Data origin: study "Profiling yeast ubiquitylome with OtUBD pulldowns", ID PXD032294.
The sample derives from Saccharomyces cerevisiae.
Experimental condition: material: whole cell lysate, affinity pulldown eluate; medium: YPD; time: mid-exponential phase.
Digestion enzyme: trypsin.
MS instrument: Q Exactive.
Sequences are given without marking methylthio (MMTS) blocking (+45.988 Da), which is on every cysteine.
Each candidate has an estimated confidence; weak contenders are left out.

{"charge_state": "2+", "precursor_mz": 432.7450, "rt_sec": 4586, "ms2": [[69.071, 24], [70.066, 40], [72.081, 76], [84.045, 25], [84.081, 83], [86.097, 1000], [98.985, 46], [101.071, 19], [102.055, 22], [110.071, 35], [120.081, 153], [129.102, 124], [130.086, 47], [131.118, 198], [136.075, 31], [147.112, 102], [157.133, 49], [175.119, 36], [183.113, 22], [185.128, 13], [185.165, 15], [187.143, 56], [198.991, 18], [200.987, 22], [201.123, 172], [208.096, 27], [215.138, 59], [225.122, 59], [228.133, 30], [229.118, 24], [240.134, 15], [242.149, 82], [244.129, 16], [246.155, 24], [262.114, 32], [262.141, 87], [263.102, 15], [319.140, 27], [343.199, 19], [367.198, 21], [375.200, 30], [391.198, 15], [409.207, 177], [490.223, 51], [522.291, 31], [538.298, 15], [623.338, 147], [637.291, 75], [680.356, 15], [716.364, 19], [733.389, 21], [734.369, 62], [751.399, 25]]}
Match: LQTIFDK (confidence 0.99)
Precursor mass error: +0.2 ppm; Explained intensity: 67%; Bond coverage: 6 of 6; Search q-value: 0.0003; From protein: Serine/threonine-protein kinase YPK1 (YPK1, P12688); Residues the ladder does not order: none
Peaks accounted for: Imm-Q-NH3 84.045, Imm-K-NH3 84.081, Imm-L/I 86.097, Imm-Q 101.071, Imm-F 120.081, y1-H2O 129.102, y1-NH3 130.086, y1 147.112, int. TI-CO 187.143, int. TI 215.138, b2-NH3 225.122, b2 242.149, y2-H2O 244.129, y2 262.141, int. FD 263.102, b3 343.199, y6-H2O 2+ 367.198, y3-H2O 391.198, y3 409.207, y4 522.291, y5 623.338, y6-H2O 733.389, y6-NH3 734.369, y6 751.399